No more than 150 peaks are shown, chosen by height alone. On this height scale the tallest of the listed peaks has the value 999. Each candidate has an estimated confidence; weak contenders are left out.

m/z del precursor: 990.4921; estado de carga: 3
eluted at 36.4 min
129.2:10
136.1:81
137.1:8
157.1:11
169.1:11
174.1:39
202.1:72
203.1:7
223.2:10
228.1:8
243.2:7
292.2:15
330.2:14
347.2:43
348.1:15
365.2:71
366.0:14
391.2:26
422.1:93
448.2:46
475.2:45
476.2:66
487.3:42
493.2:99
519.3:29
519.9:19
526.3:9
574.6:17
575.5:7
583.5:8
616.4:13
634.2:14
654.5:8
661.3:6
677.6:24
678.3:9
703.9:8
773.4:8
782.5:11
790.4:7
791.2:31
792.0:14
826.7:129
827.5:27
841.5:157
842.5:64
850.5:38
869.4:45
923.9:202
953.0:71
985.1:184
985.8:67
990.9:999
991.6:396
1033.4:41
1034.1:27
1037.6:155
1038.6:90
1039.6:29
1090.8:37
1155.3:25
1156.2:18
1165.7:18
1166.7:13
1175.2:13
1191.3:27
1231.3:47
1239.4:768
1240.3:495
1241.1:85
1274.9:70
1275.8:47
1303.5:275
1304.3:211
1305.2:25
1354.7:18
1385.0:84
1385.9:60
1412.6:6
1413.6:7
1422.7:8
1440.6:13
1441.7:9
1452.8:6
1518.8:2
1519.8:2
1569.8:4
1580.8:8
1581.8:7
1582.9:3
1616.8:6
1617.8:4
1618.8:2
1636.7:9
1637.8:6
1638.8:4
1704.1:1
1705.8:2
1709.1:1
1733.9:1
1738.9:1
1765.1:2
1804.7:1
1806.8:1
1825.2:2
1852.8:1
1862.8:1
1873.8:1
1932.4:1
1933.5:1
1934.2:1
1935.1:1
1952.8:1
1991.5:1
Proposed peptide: NSYGAPAEDIKQNQVSTQ[+0.9840]PVPQEPSRK (low, 45%) / NSYGAPAEDIKQ[+0.9840]NQVSTQPVPQEPSRK (very low, 15%) / NSYGAPAEDIKQNQVSTQPVPQ[+0.9840]EPSRK (very low, 10%) / NSYGAPAEDIKQN[+0.9840]QVSTQPVPQEPSRK (very low, 10%)
The fragments leave the site open.
Protein: Catenin delta-2 (Ctnnd2, O35927)
Location: 1148-1174
Neutral mass: 2968.454 Da
Fragment matches for the first candidate: 136.1 [imm(Y)], 174.1 [a2], 202.1 [b2], 347.2 [b3-H2O], 365.2 [b3], 366.0 [b3 M+1], 422.1 [b4], 475.2 [b5-H2O], 476.2 [b5-NH3], 487.3 [y4], 493.2 [b5], 519.3 [y9++], 826.7 [y22+++], 841.5 [y7], 842.5 [y7 M+1], 869.4 [y24+++], 923.9 [y25+++], 953.0 [y26+++], 1033.4 [y18++], 1037.6 [y9], 1038.6 [y9 M+1], 1090.8 [y19++], 1155.3 [y20++], 1239.4 [y22++], 1274.9 [y23++], 1303.5 [y24++], 1354.7 [y12], 1385.0 [y25++]

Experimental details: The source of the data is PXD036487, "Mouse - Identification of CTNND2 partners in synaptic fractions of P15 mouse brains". Organism of origin: Mus musculus. The sample: strain: Swiss; material: brain synaptic membrane fraction; time: postnatal day 15. Digestion protease: trypsin. Fragmentation by HCD; spectra measured on Orbitrap Fusion. Fragment masses are of low resolution, good to about 0.5 m/z.